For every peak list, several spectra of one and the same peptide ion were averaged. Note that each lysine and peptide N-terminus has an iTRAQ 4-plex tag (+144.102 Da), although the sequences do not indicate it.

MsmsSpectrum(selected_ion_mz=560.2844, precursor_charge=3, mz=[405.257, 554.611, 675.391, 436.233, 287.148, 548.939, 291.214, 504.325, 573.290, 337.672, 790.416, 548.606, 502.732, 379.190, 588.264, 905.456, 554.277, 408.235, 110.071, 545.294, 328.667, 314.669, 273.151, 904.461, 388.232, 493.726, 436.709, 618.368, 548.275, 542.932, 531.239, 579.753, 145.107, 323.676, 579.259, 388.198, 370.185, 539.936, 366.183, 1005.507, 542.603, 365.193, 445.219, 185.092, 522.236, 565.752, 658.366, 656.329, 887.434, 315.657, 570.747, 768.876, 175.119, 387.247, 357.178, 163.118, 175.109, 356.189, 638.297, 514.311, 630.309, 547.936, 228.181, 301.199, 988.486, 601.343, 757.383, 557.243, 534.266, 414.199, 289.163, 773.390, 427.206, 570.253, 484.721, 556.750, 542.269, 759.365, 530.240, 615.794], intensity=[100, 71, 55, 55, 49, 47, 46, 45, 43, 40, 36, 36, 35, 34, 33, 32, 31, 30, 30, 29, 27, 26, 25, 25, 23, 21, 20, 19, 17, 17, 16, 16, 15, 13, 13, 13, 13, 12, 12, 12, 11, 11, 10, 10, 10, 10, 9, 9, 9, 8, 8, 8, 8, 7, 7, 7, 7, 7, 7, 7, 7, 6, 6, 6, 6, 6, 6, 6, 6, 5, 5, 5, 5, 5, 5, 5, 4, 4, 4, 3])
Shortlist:
1) SGFHTTNDGNVNK	confident
Modified residues: only the fixed ones; Monoisotopic mass: 1677.8314 Da; Share of listed intensity explained: 70%; Order not fixed by the main ion series: S1-G2
Marked peaks: 110.071 imm(H), 145.107 whole tag, 287.148 b4++, 289.163 b2, 291.214 y1, 328.667 b5-H2O++, 337.672 b5++, 379.190 b6-H2O++, 387.247 y2-H2O, 388.198 b6++, 388.232 y2-NH3, 405.257 y2, 408.235 a3, 436.233 b3, 436.709 b7-NH3++, 445.219 b7++, 493.726 b8-H2O++, 502.732 b8++, 504.325 y3, 522.236 b9-H2O++, 531.239 b9++, 545.294 a4, 554.277 precursor-H2O+++, 554.611 precursor-NH3+++, 573.290 b4, 579.259 b10-H2O++, 579.753 b10-NH3++, 588.264 b10++, 601.343 y4-NH3, 618.368 y4, 656.329 b5-H2O, 658.366 y5-NH3, 675.391 y5, 773.390 y6-NH3, 790.416 y6, 887.434 y7-NH3, 904.461 y7, 988.486 y8-NH3, 1005.507 y8

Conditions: This one is from Plasmodium falciparum. MS2 fragmentation method: HCD.